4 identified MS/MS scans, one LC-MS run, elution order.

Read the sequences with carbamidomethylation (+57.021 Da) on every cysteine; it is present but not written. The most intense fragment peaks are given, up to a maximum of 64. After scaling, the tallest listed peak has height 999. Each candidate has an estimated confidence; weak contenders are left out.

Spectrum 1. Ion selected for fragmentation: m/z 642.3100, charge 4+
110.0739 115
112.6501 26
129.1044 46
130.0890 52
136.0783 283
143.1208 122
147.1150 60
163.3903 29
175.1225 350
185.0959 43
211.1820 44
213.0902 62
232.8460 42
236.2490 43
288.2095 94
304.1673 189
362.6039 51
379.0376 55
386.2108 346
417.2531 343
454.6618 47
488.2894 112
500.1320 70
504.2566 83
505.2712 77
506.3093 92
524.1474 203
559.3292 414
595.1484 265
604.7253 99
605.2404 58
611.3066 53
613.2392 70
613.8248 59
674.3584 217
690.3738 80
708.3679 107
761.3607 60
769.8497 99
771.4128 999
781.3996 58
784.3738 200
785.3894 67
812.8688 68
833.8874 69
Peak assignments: [(110.0739, "imm H"), (175.1225, "y1"), (185.0959, "internal PD-CO"), (213.0902, "internal PD"), (304.1673, "y2"), (386.2108, "y7²⁺"), (417.2531, "y3"), (488.2894, "y4"), (559.3292, "y5"), (674.3584, "y6"), (771.4128, "y7")]
Sequences that fit:
* [+43.0058]-RGEARKHWSDCLQQPDAALER (very likely, 90%)
Formula: C106H168N38O35S
Protein match: Double C2-like domain-containing protein alpha (DOC2A, Q14183)
Taxon: Homo sapiens
Order not fixed by the main ion series: R1-Q14

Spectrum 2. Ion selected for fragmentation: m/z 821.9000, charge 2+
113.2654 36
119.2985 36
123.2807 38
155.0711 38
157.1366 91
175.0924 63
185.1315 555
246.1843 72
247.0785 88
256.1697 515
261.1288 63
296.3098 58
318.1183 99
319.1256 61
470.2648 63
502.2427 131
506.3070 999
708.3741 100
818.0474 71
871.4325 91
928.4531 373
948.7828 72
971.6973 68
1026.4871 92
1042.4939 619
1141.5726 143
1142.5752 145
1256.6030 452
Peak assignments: [(157.1366, "a2"), (185.1315, "b2"), (246.1843, "y2"), (247.0785, "internal MD"), (256.1697, "b3"), (261.1288, "internal PY"), (318.1183, "internal AMD"), (502.2427, "b5"), (506.3070, "y4"), (708.3741, "y6"), (871.4325, "y7"), (928.4531, "y8"), (1042.4939, "y9"), (1141.5726, "y10"), (1142.5752, "y10 13C"), (1256.6030, "y11")]
Sequences that fit:
* LAAMDVNGYSDPYVK (near certain, 99%)
Formula: C73H111N17O24S
Protein match: Double C2-like domain-containing protein alpha (DOC2A, Q14183)
Taxon: Homo sapiens
Order not fixed by the main ion series: L1-A2, S10-D11, P12-Y13, V14-K15

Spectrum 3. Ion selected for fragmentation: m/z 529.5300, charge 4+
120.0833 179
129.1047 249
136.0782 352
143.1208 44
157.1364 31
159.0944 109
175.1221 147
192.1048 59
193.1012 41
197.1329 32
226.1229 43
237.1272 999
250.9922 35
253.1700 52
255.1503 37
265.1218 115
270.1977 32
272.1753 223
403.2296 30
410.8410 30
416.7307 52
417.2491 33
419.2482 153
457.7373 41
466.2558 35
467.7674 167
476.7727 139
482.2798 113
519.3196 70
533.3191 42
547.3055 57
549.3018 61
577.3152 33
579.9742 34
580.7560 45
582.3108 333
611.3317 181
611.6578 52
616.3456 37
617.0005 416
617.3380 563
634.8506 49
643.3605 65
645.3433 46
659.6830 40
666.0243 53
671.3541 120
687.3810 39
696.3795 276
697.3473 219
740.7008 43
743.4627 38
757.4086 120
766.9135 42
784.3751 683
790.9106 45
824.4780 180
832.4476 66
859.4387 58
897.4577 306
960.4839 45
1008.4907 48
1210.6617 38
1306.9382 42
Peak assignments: [(120.0833, "imm F"), (136.0782, "imm Y"), (175.1221, "y1"), (255.1503, "y2-NH3"), (272.1753, "y2"), (419.2482, "y3"), (582.3108, "y4"), (687.3810, "y11-H2O²⁺"), (696.3795, "y11²⁺"), (697.3473, "y5"), (784.3751, "y6"), (897.4577, "y7"), (1008.4907, "y8-NH3")]
Sequences that fit:
* [+43.0058]-CPGPIRPIRQISDYFPR (very likely, 90%)
Formula: C94H147N29O25S
Protein match: Double C2-like domain-containing protein alpha (DOC2A, Q14183)
Taxon: Homo sapiens
Order not fixed by the main ion series: C1-R6, P7-Q10

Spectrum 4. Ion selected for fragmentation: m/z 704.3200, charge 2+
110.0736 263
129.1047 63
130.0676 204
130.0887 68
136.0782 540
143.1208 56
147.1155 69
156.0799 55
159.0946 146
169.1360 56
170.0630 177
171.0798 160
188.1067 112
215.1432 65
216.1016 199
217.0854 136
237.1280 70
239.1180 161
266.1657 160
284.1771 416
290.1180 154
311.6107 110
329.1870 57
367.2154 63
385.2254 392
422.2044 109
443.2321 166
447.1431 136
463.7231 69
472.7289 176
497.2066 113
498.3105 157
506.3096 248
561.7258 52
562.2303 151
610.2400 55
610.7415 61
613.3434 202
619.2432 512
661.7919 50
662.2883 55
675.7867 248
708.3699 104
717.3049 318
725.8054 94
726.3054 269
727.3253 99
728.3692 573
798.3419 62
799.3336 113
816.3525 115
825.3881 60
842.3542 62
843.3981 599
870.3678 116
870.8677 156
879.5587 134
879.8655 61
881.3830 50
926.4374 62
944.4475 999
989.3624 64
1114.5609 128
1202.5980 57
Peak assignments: [(110.0736, "imm H"), (129.1047, "y1-H2O"), (130.0887, "y1-NH3"), (136.0782, "imm Y"), (147.1155, "y1"), (215.1432, "internal IT"), (217.0854, "internal TD"), (239.1180, "internal TH"), (266.1657, "y2-H2O"), (284.1771, "y2"), (367.2154, "y3-H2O"), (385.2254, "y3"), (422.2044, "y7²⁺"), (447.1431, "internal TDDD"), (463.7231, "y8-H2O²⁺"), (472.7289, "y8²⁺"), (498.3105, "y4"), (613.3434, "y5"), (662.2883, "b6-H2O"), (728.3692, "y6"), (825.3881, "y7-H2O"), (843.3981, "y7"), (926.4374, "y8-H2O"), (944.4475, "y8"), (1114.5609, "y10")]
Sequences that fit:
* [+43.0058]-YSGITDDDITHK (near certain, 99%)
Formula: C59H90N16O24
Protein match: Double C2-like domain-containing protein alpha (DOC2A, Q14183)
Taxon: Homo sapiens
Order not fixed by the main ion series: Y1-S2, G3-I4

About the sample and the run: Sample from Homo sapiens. Fragmented by HCD.